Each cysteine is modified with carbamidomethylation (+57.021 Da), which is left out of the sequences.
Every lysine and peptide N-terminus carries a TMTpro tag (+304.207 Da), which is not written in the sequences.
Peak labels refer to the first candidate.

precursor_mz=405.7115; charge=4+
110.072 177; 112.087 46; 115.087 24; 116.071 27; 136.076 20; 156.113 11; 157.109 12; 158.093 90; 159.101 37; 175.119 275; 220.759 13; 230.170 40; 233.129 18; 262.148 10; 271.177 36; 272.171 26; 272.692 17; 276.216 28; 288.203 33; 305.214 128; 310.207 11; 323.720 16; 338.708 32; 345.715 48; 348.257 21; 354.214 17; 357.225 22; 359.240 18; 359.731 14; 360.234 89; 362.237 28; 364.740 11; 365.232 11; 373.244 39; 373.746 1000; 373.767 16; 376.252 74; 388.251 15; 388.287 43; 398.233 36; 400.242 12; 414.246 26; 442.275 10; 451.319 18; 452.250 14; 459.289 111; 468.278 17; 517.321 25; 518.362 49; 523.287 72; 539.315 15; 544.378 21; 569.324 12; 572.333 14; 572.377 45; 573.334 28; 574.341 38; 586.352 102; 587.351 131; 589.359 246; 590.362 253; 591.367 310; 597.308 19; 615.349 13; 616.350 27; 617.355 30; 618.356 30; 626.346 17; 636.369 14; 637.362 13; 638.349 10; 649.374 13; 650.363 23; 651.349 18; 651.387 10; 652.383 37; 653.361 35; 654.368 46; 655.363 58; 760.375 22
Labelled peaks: 110.072 -> imm. H, 112.087 -> imm. R-NH3, 136.076 -> imm. Y, 157.109 -> y1-H2O, 158.093 -> y1-NH3, 175.119 -> y1, 272.171 -> y2, 305.214 -> tag ion, 468.278 -> b1, 539.315 -> b2, 597.308 -> y5, 626.346 -> b3, 760.375 -> y6
Plausible peptides:
  YASHPYSTHPR | 90%
Formula: C67[13C]7H107N19[15N]2O20; Monoisotopic mass: 1618.8177 Da; Precursor error: -0.5 ppm; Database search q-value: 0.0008; Measured neutral mass: 1618.817 Da

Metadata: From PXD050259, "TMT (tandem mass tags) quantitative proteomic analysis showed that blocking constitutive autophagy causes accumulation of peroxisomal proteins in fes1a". The biological source of the sample is Arabidopsis thaliana. Cleaved with trypsin. Run on Q Exactive HF, fragmented with HCD.